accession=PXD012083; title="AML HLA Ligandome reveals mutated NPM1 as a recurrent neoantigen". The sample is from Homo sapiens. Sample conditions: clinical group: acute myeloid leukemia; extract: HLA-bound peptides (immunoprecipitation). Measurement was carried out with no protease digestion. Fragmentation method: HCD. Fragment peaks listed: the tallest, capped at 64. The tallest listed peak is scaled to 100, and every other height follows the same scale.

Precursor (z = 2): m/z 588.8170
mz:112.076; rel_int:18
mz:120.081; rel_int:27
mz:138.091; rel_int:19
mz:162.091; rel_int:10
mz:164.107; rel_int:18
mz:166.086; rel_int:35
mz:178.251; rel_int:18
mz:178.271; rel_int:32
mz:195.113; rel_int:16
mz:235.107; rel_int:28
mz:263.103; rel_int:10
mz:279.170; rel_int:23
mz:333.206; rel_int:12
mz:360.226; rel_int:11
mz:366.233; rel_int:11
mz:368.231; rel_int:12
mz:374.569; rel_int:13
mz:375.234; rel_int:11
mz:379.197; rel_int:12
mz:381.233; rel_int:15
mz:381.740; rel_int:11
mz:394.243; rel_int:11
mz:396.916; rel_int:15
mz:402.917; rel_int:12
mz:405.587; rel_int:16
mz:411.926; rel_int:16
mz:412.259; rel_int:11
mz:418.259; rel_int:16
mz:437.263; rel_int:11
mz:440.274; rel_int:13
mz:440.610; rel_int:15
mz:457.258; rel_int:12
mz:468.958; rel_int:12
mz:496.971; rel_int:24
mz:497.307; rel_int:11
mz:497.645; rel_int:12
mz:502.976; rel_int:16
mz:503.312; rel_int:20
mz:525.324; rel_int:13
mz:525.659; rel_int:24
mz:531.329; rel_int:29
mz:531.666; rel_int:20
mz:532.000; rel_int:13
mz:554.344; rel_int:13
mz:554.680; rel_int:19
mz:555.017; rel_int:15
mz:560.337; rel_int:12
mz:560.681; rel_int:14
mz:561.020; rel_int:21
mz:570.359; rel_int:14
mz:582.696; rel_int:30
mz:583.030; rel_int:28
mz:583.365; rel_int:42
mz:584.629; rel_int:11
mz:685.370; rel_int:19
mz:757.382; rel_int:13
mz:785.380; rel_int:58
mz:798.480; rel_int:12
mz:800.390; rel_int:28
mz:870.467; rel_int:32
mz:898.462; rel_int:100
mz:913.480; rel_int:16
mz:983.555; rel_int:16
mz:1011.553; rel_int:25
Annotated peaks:
166.09: y1
279.17: y2
785.38: b7
898.46: b8
1011.55: b9
757.38: a7
870.47: a8
983.56: a9
120.08: Imm-F
Best match: DEVDRAVILF
How sure: fairly high, 90%
Backbone bonds with an ion: 3 of 9
Protein's organism: Homo sapiens